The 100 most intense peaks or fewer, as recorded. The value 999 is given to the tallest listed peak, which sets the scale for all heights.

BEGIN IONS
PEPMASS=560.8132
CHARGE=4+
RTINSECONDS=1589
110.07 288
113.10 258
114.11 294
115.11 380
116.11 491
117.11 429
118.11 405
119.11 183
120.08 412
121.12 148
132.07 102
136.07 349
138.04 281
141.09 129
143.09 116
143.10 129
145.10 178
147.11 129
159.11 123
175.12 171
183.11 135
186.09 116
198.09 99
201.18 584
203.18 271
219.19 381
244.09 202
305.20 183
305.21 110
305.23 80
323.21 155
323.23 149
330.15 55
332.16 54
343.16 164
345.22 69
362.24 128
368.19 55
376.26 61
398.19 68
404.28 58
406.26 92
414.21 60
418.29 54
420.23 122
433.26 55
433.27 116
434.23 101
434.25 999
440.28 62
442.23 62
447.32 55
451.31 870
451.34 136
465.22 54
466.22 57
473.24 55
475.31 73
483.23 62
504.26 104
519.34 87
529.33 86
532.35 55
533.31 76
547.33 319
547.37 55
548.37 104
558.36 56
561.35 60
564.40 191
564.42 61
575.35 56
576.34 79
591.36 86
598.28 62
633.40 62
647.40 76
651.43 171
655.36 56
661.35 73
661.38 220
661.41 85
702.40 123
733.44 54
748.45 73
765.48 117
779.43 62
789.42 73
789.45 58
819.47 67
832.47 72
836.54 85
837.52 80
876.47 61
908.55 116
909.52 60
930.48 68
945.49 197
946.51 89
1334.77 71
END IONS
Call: (+304.21)-EINQSSVDQVANSLK(+304.21)
Confidence: 0.99
Formula: C81[13C]14H162N26[15N]2O33
Precursor mass error: -1.5 ppm
Share of listed intensity explained: 43%
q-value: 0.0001
Fragment assignments: 451.31 -> y1, 564.40 -> y2, 651.43 -> y3, 765.48 -> y4, 434.25 -> b1, 547.33 -> b2, 661.38 -> b3, 789.45 -> b4, 876.47 -> b5, 547.37 -> y2-NH3, 748.45 -> y4-NH3, 819.47 -> y5-NH3, 529.33 -> b2-H2O, 945.49 -> b6-H2O, 406.26 -> a1, 519.34 -> a2, 343.16 -> internal-VDQ, 305.21 -> tag ion, 113.10 -> reporter ion, 114.11 -> reporter ion, 115.11 -> reporter ion, 116.11 -> reporter ion, 117.11 -> reporter ion, 118.11 -> reporter ion, 119.11 -> reporter ion, 121.12 -> reporter ion

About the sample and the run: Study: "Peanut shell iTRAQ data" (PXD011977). Derived from Arachis hypogaea. Sample conditions: run type: fraction series; material: shell; extract: high-pH reversed-phase peptide fraction; itraq channels: mixed treatment conditions. Enzymatic digestion was performed using trypsin. Acquired on TripleTOF 5600.